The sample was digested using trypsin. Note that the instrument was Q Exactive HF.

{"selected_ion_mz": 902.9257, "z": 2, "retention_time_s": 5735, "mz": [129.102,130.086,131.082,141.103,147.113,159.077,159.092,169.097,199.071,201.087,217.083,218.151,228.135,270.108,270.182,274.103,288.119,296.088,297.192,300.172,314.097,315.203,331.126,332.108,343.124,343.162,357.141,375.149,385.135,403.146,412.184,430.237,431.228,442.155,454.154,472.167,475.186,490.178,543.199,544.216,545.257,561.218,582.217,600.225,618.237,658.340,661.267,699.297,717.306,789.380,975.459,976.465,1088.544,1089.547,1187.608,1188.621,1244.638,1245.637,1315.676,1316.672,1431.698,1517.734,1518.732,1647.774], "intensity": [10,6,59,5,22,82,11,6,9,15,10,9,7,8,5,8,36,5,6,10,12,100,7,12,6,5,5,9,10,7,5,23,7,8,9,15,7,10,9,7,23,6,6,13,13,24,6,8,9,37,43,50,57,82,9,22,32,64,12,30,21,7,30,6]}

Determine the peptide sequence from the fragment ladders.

The precursor appears at m/z 902.9257 with charge 2+; its neutral mass is 1803.837 Da.

Reading from the C-terminal end, the y series starts at water plus a proton (19.018):
y1 147.113: +128.095 = K
y2 218.151: +71.038 = A
y3 315.203: +97.052 = P
y5 545.257: +230.054 = possibly D + D
y6 658.340: +113.083 = L/I
y7 789.380: +131.040 = M
y8 975.459: +186.079 = W
y9 1088.544: +113.085 = L/I
y10 1187.608: +99.064 = V
y11 1244.638: +57.030 = G
y12 1315.676: +71.038 = A
y14 1517.734: +202.058 = a gap (could be A + M, or D + S, in either order)
Beyond the last y ion, up to the whole peptide (MH+): 287.11 = a gap (could be T + W, in either order)

Reading from the N-terminal end, the b series starts at a proton (1.007):
b2 159.077: +158.070 = a gap (could be A + S, or G + T, in either order)
b3 288.119: +129.042 = E
b4 375.149: +87.030 = S
b5 490.178: +115.029 = D
b6 561.218: +71.040 = A
b7 618.237: +57.019 = G
b8 717.306: +99.069 = V

Partial sequence: [158.070 Da]ESDAGVLWML[230.054 Da]PAK. L stands for leucine or isoleucine, which have the same mass.

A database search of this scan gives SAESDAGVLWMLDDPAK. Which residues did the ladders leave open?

Gap 158.070 -> SA (158.069)
Gap 230.054 -> DD (230.054)
Whole peptide: calculated 1803.835 Da, measured 1803.837.

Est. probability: 99%
Annotation: 129.102 = y1-H2O | 130.086 = y1-NH3 | 131.082 = a2 | 141.103 = int PA-CO | 147.113 = y1 | 159.077 = b2 | 159.092 = W immonium | 169.097 = int PA | 199.071 = int ES-H2O | 201.087 = int AE | 217.083 = int ES | 218.151 = y2 | 228.135 = int AGV | 270.108 = b3-H2O | 270.182 = int GVL | 274.103 = int SDA | 288.119 = b3 | 297.192 = y3-H2O | 300.172 = int LW | 314.097 = int ESD-H2O | 315.203 = y3 | 331.126 = int SDAG | 332.108 = int ESD | 343.162 = int DAGV | 357.141 = b4-H2O | 375.149 = b4 | 403.146 = int AESD | 472.167 = b5-H2O | 475.186 = int MLDD | 490.178 = b5 | 543.199 = b6-H2O | 545.257 = y5 | 561.218 = b6 | 600.225 = b7-H2O | 618.237 = b7 | 658.340 = y6 | 699.297 = b8-H2O | 717.306 = b8 | 789.380 = y7 | 975.459 = y8 | 976.465 = y8 iso1 | 1088.544 = y9 | 1187.608 = y10 | 1244.638 = y11 | 1315.676 = y12 | 1517.734 = y14